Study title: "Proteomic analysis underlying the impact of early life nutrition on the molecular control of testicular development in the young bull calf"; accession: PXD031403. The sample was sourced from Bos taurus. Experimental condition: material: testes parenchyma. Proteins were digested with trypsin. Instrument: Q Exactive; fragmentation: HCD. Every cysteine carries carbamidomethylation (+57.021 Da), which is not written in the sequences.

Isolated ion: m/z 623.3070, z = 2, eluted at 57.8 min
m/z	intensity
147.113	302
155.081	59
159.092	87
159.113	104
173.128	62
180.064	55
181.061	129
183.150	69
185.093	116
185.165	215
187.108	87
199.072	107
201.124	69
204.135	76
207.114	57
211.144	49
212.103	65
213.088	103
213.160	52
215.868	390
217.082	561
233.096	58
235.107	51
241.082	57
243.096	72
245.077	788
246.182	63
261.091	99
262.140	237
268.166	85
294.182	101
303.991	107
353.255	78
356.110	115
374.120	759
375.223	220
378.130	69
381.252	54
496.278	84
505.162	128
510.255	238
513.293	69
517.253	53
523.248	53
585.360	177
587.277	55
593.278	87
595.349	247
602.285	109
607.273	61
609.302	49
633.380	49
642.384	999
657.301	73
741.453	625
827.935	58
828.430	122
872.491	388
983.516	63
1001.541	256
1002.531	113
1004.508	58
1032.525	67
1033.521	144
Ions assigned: y1 +K 147.113; y2 +D 262.140; y3 +I 375.223; y5 +PI 585.360; y6 +G 642.384; y7 +V 741.453; y8 +M 872.491; y9 +E 1001.541; b2 +DE 245.077; b3 +E 374.120; b4 +M 505.162; y9-H2O 983.516; b3-H2O 356.110; a2 217.082; internal GP 155.081; internal PI-CO 183.150; internal PI 211.144; internal EM-CO 233.096; internal EM 261.091; internal GPI 268.166; internal GPII 381.252
Possible peptides: {"DEEMVGPIIDK": 0.99}
Formula: C53H88N12O20S | Mass error: +2.9 ppm | Backbone bonds with an ion: 8 of 10 | Organism: Bos taurus | Neutral mass: 1244.599 Da | Order taken from the database: D1-E2, P7-I8